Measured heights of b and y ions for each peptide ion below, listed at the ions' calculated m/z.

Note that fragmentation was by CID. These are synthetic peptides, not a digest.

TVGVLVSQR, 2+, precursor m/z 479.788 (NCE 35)
```
[175.12,2] = y1
[201.12,22] = b2
[245.14,1] = y4++
[258.14,7] = b3
[301.68,1] = y5++
[303.18,7] = y2
[357.21,31] = b4
[379.73,5] = y7++
[390.21,33] = y3
[429.26,1] = y8++
[470.30,28] = b5
[489.28,34] = y4
[569.37,13] = b6
[602.36,61] = y5
[656.40,4] = b7
[701.43,3] = y6
[758.45,100] = y7
[784.46,4] = b8
[857.52,1] = y8
```

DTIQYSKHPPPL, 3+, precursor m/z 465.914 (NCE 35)
```
[132.10,1] = y1
[217.08,16] = b2
[229.15,16] = y2
[326.21,4] = y3
[330.17,10] = b3
[344.71,3] = y6++
[388.23,9] = y7++
[423.26,24] = y4
[458.22,40] = b4
[469.76,10] = y8++
[487.24,7] = b8++
[533.79,76] = y9++
[535.77,7] = b9++
[560.32,4] = y5
[584.29,74] = b10++
[590.33,100] = y10++
[621.29,3] = b5
[632.82,22] = b11++
[640.85,4] = y11++
[688.41,5] = y6
[708.32,1] = b6
[775.45,1] = y7
[836.41,1] = b7
[938.51,1] = y8
[973.47,1] = b8
[1179.65,1] = y10
```

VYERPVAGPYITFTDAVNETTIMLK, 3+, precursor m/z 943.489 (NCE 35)
```
[263.14,1] = b2
[303.19,1] = y5++
[391.24,45] = y3
[392.18,9] = b3
[408.22,1] = b7++
[418.23,1] = y7++
[436.73,1] = b8++
[475.25,1] = y8++
[485.26,1] = b9++
[504.32,16] = y4
[548.28,5] = b4
[560.31,3] = y10++
[566.79,2] = b10++
[605.37,20] = y5
[617.82,4] = y11++
[623.33,17] = b11++
[645.34,7] = b5
[668.34,4] = y12++
[673.86,12] = b12++
[706.42,23] = y6
[741.88,4] = y13++
[744.40,11] = b6
[747.39,32] = b13++
[792.40,8] = y14++
[797.92,31] = b14++
[815.44,8] = b7
[835.46,30] = y7
[855.43,40] = b15++
[872.46,6] = b8
[890.95,100] = b16++
[930.48,2] = y16++
[949.50,30] = y8
[969.52,1] = b9
[979.00,4] = y17++
[1007.51,4] = y18++
[1043.03,3] = y19++
[1048.57,49] = y9
[1062.03,33] = b19++
[1112.55,30] = b20++
[1119.61,21] = y10
[1132.58,11] = b10
[1141.09,10] = y21++
[1219.14,3] = y22++
[1234.63,26] = y11
[1245.66,16] = b11
[1335.68,29] = y12
[1346.71,8] = b12
[1365.20,1] = y24++
[1482.75,8] = y13
[1493.78,4] = b13
[1583.80,9] = y14
[1594.83,1] = b14
[1709.85,1] = b15
[1780.89,1] = b16
[1879.96,1] = b17
```

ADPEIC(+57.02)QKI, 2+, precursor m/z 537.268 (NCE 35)
```
[187.07,1] = b2
[260.20,1] = y2
[284.12,1] = b3
[388.26,1] = y3
[413.17,2] = b4
[444.24,100] = y7++
[471.72,3] = b8++
[501.75,1] = y8++
[526.25,7] = b5
[548.29,3] = y4
[661.37,2] = y5
[686.28,1] = b6
[790.41,1] = y6
[814.34,1] = b7
[887.47,5] = y7
[942.43,2] = b8
[1002.49,1] = y8
```

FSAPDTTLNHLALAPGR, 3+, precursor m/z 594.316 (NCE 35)
```
[175.12,1] = y1
[200.62,1] = y4++
[232.14,1] = y2
[235.11,3] = b2
[257.16,1] = y5++
[306.14,2] = b3
[329.19,2] = y3
[349.22,1] = y7++
[400.23,2] = y4
[403.20,1] = b4
[417.75,5] = y8++
[474.77,1] = y9++
[513.31,4] = y5
[518.22,1] = b5
[531.31,2] = y10++
[542.76,2] = b10++
[581.84,4] = y11++
[584.35,7] = y6
[599.30,1] = b11++
[619.27,1] = b6
[632.36,3] = y12++
[634.82,2] = b12++
[689.88,3] = y13++
[691.36,1] = b13++
[697.44,1] = y7
[720.32,1] = b7
[726.88,1] = b14++
[738.40,100] = y14++
[773.92,42] = y15++
[775.40,2] = b15++
[817.44,12] = y16++
[833.40,1] = b8
[834.49,1] = y8
[947.45,1] = b9
[948.54,1] = y9
[1061.62,1] = y10
[1084.51,1] = b10
[1162.67,1] = y11
[1268.63,1] = b12
```

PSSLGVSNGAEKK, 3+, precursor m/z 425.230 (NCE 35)
```
[138.11,2] = y2++
[147.11,4] = y1
[185.09,8] = b2
[238.15,1] = y4++
[266.66,5] = y5++
[272.12,3] = b3
[275.21,19] = y2
[323.68,10] = y6++
[367.20,33] = y7++
[385.21,3] = b4
[404.25,29] = y3
[416.73,6] = y8++
[442.23,18] = b5
[445.24,18] = y9++
[475.29,6] = y4
[501.78,11] = y10++
[532.31,21] = y5
[541.30,28] = b6
[545.30,44] = y11++
[564.29,3] = b12++
[588.81,100] = y12++
[628.33,4] = b7
[646.35,12] = y6
[733.38,14] = y7
[742.37,1] = b8
[799.39,1] = b9
[832.45,1] = y8
[870.43,1] = b10
[889.47,2] = y9
[999.47,2] = b11
[1002.56,1] = y10
[1089.59,1] = y11
```

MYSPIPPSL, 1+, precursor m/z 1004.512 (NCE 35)
```
[316.19,4] = y3
[382.14,1] = b3
[413.24,100] = y4
[479.20,1] = b4
[526.32,1] = y5
[592.28,3] = b5
[623.38,26] = y6
[689.33,3] = b6
[710.41,20] = y7
[786.39,1] = b7
[873.42,15] = b8
[873.47,15] = y8
```

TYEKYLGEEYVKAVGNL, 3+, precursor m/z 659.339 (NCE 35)
```
[246.14,1] = y2
[265.12,3] = b2
[301.19,1] = y6++
[303.17,7] = y3
[343.16,1] = b5++
[350.72,1] = y7++
[394.16,1] = b3
[399.71,1] = b6++
[402.23,2] = y4
[428.22,1] = b7++
[432.25,3] = y8++
[473.27,2] = y5
[492.74,2] = b8++
[496.77,1] = y9++
[522.26,1] = b4
[557.26,11] = b9++
[561.30,1] = y10++
[589.81,1] = y11++
[601.37,17] = y6
[638.79,11] = b10++
[646.35,1] = y12++
[685.32,1] = b5
[688.32,11] = b11++
[700.44,12] = y7
[727.88,1] = y13++
[752.37,3] = b12++
[787.89,9] = b13++
[791.93,4] = y14++
[798.40,4] = b6
[837.42,100] = b14++
[855.42,1] = b7
[856.45,25] = y15++
[863.50,7] = y8
[865.94,15] = b15++
[922.96,78] = b16++
[937.98,1] = y16++
[984.47,3] = b8
[992.54,2] = y9
[1113.51,5] = b9
[1121.58,1] = y10
[1178.61,1] = y11
[1276.57,1] = b10
[1291.69,1] = y12
[1375.64,1] = b11
[1454.75,1] = y13
[1582.85,1] = y14
```

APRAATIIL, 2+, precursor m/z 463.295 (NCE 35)
```
[132.10,1] = y1
[169.10,1] = b2
[198.62,1] = b4++
[234.14,1] = b5++
[245.19,17] = y2
[284.66,1] = b6++
[325.20,1] = b3
[341.21,19] = b7++
[358.27,1] = y3
[396.24,1] = b4
[397.75,100] = b8++
[427.78,1] = y8++
[467.27,2] = b5
[530.35,1] = y5
[568.32,3] = b6
[601.39,1] = y6
[681.40,72] = b7
[757.49,1] = y7
[794.49,23] = b8
[854.55,1] = y8
```

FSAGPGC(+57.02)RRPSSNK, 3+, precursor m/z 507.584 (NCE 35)
```
[147.11,1] = y1
[218.11,1] = y4++
[235.11,8] = b2
[261.16,1] = y2
[306.14,1] = b3
[344.69,1] = y6++
[348.19,1] = y3
[363.17,1] = b4
[417.19,1] = b8++
[422.74,1] = y7++
[435.22,1] = y4
[460.22,1] = b5
[495.24,4] = b9++
[502.76,1] = y8++
[517.24,1] = b6
[531.27,1] = y9++
[532.27,2] = y5
[543.77,1] = b10++
[579.79,16] = y10++
[587.28,1] = b11++
[608.30,27] = y11++
[630.80,1] = b12++
[643.82,69] = y12++
[677.27,1] = b7
[687.34,100] = y13++
[687.82,100] = b13++
[688.37,38] = y6
[833.37,1] = b8
[844.47,1] = y7
[989.47,1] = b9
[1061.53,1] = y9
[1173.56,1] = b11
```